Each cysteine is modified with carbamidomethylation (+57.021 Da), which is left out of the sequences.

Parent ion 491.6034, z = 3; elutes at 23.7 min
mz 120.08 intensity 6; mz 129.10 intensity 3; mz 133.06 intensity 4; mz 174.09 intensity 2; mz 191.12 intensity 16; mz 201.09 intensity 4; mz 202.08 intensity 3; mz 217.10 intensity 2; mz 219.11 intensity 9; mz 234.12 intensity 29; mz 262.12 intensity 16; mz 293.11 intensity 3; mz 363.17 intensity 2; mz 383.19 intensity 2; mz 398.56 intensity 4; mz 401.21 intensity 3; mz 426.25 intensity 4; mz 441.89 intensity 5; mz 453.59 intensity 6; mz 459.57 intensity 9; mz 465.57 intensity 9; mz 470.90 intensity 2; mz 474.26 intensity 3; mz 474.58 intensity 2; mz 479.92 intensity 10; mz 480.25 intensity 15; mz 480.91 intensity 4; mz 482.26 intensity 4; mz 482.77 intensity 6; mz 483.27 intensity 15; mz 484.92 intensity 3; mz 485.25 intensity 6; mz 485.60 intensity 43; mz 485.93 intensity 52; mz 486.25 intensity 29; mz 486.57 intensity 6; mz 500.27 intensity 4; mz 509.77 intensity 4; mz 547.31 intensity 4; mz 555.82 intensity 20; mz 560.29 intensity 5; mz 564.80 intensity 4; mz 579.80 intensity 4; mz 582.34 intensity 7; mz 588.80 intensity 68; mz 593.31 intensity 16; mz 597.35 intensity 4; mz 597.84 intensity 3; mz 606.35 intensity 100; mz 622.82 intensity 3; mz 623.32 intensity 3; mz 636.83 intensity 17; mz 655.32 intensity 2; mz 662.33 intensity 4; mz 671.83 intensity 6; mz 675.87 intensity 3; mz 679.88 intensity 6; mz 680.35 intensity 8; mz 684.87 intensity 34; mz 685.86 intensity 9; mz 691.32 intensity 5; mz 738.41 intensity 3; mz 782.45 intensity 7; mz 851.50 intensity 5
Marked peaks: 555.82 y10++ | 606.35 y11++ | 679.88 y12++ | 453.59 y12+++ | 262.12 b2+ | 363.17 b3+ | 593.31 b11++ | 547.31 y10-NH3++ | 597.35 y11-H2O++ | 234.12 a2+ | 485.60 precursor-H2O+++ | 485.93 precursor-NH3+++ | 120.08 imm F
Putative peptide: NFTQSSALAKHLR
Assignment confidence: probable, 85%
Not ruled out: none of these [unlikely, 15%]
Modifications: none; Formula: C64H105N21O19; Precursor error: -0.8 ppm; Explained intensity: 43%; Bonds covered: 4 of 12; Neutral mass: 1471.788 Da; Residues whose order the peaks leave open: Q4-H11, L12-R13

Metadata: Sample details: run type: standard. Ions fragmented via HCD. The sample consists of synthetic peptides.